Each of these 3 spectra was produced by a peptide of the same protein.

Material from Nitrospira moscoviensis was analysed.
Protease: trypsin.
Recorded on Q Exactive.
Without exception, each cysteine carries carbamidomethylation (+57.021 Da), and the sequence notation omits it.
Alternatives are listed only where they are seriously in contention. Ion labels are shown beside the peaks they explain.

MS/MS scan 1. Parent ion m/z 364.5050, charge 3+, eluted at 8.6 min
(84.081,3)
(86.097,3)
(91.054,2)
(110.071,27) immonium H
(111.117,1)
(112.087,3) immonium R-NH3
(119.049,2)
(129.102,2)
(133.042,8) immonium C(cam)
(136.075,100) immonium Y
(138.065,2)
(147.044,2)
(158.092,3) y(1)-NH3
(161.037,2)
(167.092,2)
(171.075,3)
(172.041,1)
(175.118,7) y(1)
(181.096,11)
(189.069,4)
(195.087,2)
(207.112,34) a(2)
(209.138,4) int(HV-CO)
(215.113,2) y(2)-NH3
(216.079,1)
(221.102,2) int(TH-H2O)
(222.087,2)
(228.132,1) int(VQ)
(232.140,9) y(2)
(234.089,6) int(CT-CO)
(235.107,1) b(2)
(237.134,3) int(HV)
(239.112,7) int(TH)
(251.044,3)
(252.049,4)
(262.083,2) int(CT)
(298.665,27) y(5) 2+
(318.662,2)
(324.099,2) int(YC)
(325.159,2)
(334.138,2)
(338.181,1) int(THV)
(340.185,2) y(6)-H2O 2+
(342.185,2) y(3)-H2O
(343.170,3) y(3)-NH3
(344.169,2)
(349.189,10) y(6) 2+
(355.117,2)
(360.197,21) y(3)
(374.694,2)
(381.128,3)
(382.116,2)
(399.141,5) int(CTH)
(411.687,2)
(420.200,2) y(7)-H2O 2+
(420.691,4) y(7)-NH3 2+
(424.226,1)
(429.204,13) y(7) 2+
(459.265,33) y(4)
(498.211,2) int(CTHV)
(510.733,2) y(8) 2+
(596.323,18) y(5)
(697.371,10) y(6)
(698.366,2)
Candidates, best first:
1) AYCTHVQGR [99%]

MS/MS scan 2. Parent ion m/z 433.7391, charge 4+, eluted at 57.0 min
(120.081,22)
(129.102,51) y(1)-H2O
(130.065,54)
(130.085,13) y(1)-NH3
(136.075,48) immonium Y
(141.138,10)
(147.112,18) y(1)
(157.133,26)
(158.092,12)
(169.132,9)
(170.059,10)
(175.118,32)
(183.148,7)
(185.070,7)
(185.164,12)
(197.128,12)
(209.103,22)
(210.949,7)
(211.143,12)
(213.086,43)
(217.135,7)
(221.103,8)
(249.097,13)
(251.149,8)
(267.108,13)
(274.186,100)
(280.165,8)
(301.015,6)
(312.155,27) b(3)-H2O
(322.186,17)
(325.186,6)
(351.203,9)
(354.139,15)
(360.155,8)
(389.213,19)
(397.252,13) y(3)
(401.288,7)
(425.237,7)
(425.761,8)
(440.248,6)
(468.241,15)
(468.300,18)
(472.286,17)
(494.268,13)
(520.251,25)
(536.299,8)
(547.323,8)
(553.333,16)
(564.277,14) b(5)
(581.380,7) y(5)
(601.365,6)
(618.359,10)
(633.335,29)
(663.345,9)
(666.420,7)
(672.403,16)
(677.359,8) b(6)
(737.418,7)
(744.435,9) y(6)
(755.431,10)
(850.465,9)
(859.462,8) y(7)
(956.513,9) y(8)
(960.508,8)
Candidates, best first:
1) LSEHPIVPDYLAHIK [99%]

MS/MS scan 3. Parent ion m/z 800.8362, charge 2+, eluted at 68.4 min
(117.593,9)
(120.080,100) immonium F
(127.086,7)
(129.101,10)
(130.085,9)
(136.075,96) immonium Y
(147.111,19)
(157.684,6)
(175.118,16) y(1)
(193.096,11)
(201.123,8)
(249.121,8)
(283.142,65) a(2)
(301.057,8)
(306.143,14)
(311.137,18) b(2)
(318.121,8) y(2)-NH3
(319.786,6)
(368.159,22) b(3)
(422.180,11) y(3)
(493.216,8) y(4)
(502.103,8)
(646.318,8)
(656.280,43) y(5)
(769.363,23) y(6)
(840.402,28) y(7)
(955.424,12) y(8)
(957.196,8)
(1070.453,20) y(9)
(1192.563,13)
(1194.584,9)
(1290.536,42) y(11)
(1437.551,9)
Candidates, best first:
1) YFGYDDAIYASCR [99%]

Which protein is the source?
Bifunctional Phosphomannomutase/phosphoglucomutase (manB, A0A0K2GFY5).

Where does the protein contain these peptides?
AYCTHVQGR (28-36), LSEHPIVPDYLAHIK (140-154), YFGYDDAIYASCR (328-340).

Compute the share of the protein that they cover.
37 out of 477 residues (8%).